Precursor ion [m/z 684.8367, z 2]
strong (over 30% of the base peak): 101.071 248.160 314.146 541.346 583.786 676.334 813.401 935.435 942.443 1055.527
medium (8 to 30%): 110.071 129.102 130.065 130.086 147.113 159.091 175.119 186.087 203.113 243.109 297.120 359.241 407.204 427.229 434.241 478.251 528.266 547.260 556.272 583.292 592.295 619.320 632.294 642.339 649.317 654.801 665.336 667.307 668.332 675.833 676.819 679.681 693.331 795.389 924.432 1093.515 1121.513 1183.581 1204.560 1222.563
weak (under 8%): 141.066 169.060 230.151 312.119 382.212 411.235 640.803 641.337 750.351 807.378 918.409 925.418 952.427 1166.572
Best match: ANQLEHGGQWTK - 0.99
Modified residues: none
Formula: C59H89N19O19
Calculated mass: 1367.6582 Da
Mass error: +0.5 ppm
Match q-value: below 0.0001
Protein: 5-oxopent-3-ene-1,2,5-tricarboxylate decarboxylase (Amuc_0064, B2ULC0)
Location: 169-180
Species: Akkermansia muciniphila
Observed mass: 1367.659 Da
Order not shown by the fragments: none
Peaks accounted for: 101.071 is imm(Q), 110.071 is imm(H), 129.102 is y1-H2O, 130.086 is y1-NH3, 147.113 is y1, 159.091 is imm(W), 169.060 is b2-NH3, 186.087 is b2, 230.151 is y2-H2O, 243.109 is int NQ, 248.160 is y2, 297.120 is b3-NH3, 314.146 is b3, 407.204 is y7++, 427.229 is b4, 434.241 is y3, 528.266 is y9++, 556.272 is b5, 583.292 is y10-H2O++, 583.786 is y10-NH3++, 592.295 is y10++, 619.320 is y5, 640.803 is y11-NH3++, 649.317 is y11++, 665.336 is a6, 675.833 is precursor-H2O++, 676.334 is y6, 693.331 is b6, 750.351 is b7, 795.389 is y7-H2O, 807.378 is b8, 813.401 is y7, 918.409 is b9-NH3, 924.432 is y8-H2O, 925.418 is y8-NH3, 935.435 is b9, 942.443 is y8, 1055.527 is y9, 1093.515 is a10, 1121.513 is b10, 1183.581 is y10, 1204.560 is b11-H2O, 1222.563 is b11

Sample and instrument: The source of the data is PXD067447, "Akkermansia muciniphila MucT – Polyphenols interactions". The sample analysed here came from Akkermansia muciniphila ATCC BAA-835. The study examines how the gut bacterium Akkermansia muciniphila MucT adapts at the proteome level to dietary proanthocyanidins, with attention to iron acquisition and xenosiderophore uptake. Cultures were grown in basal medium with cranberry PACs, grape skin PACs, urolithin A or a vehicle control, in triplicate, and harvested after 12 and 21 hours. The sample: strain: MucT (ATCC BAA-835); material: cells; medium: basal medium; treatment: vehicle control; time: 21 h. For digestion, trypsin was used. Mass spectrometer Orbitrap Exploris 480, fragmentation HCD.